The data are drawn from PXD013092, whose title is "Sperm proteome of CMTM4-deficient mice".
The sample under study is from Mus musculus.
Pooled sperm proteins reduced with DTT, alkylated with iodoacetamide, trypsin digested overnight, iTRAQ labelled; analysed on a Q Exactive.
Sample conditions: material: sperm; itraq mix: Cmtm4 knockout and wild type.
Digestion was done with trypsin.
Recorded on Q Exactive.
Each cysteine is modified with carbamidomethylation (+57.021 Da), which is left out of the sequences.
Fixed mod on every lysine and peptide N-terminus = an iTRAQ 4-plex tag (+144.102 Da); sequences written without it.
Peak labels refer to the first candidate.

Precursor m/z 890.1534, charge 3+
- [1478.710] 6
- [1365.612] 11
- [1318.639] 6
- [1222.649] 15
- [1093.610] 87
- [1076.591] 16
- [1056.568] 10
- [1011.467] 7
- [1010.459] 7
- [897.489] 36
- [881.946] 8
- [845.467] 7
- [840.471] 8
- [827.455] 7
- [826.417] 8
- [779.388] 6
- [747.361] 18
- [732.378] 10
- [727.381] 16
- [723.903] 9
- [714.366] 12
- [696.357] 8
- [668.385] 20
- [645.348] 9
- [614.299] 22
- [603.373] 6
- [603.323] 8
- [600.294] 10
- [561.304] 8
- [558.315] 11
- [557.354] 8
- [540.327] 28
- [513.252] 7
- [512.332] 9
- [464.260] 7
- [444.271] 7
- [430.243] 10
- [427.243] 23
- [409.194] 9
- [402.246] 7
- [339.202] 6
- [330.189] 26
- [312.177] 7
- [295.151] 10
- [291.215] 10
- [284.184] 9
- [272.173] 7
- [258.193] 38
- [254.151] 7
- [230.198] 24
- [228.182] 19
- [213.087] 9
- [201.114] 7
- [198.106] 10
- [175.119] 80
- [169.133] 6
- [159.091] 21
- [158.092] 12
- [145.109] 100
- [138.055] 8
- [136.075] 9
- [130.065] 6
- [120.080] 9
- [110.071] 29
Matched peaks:
m/z 110.071: H immonium
m/z 145.109: tag ion
m/z 158.092: y1-17
m/z 159.091: W immonium
m/z 175.119: y1
m/z 230.198: a1
m/z 254.151: internal PVG
m/z 258.193: b1
m/z 295.151: y2-17
m/z 312.177: y2
m/z 402.246: internal KE
m/z 409.194: y3-17
m/z 444.271: b2
m/z 513.252: y4
m/z 558.315: b3
m/z 603.323: y11-17(2+)
m/z 614.299: y5
m/z 645.348: b4
m/z 714.366: b5-18
m/z 723.903: b10(2+)
m/z 727.381: y6
m/z 732.378: b5
m/z 827.455: b6-18
m/z 840.471: y7
m/z 845.467: b6
m/z 897.489: y8
m/z 1076.591: y10-17
m/z 1093.610: y10
m/z 1222.649: y11
Proposed peptide: IWNSSLQSNKEPVGILTSNHR 99%
Modified residues: only the fixed ones
Molecular formula: C111[13C]6H190N34[15N]2O35
Calculated monoisotopic mass: 2667.4336 Da
Intensity explained: 63%
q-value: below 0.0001
Protein: Carnitine O-acetyltransferase (Crat, P47934)
Residues: 236-256
Residues whose order the peaks leave open: Q7-K10, P12-V13, S18-N19